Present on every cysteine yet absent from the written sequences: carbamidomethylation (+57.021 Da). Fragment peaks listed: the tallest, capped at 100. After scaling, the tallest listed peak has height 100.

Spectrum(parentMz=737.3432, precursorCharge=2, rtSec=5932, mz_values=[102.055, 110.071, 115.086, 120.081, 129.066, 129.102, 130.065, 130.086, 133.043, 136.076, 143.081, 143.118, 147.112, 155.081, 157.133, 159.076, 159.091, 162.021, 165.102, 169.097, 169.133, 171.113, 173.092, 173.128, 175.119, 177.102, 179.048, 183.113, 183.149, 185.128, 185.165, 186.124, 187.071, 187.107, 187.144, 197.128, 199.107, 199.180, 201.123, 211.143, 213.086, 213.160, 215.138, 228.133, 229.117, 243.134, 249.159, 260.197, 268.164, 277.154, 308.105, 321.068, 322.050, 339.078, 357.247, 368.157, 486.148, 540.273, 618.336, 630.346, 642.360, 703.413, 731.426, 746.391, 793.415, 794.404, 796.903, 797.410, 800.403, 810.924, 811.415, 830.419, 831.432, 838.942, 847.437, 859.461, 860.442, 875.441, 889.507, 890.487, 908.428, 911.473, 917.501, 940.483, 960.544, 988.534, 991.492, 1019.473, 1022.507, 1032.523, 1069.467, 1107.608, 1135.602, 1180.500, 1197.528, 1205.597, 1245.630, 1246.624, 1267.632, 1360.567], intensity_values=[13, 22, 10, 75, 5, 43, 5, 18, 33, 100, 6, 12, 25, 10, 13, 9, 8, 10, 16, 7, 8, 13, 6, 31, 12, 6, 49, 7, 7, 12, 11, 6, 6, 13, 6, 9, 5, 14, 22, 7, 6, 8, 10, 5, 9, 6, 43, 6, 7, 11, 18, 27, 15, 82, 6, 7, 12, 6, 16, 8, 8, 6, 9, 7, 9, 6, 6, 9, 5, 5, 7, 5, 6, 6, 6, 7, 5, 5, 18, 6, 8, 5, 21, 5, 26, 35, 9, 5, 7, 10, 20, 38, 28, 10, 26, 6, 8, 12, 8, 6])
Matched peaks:
m/z 179.05: y1 +C
m/z 339.08: y2 +C
m/z 486.15: y3 +F
m/z 1069.47: y8
m/z 1197.53: y9 +Q
m/z 277.15: b2 +IY
m/z 618.34: b5 +QGR
m/z 917.50: b7 +LW
m/z 988.53: b8 +A
m/z 1135.60: b9 +F
m/z 321.07: y2-H2O
m/z 1180.50: y9-NH3
m/z 249.16: a2
m/z 889.51: a7
m/z 960.54: a8
m/z 1107.61: a9
m/z 120.08: immonium F
m/z 133.04: immonium C(cam)
m/z 136.08: immonium Y
m/z 159.09: immonium W
Peptide: IYQGRLWAFCC - very strong, 99%
Mods: only the fixed ones | Molecular formula: C67H96N18O16S2 | Theoretical neutral mass: 1472.6693 Da | Bonds covered: 7 of 10 | Precursor neutral mass: 1472.672 Da

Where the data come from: Palaeoproteomic analysis of dental calculus from premodern commoners buried in an urban cemetery, used to identify dietary proteins and assess the accessibility of food items. Calculus from each individual was extracted separately, and EDTA and pellet fractions were analysed by LC-MS/MS alongside bone collagen stable isotope analysis. Digested with trypsin. Setup: Q Exactive Plus, HCD.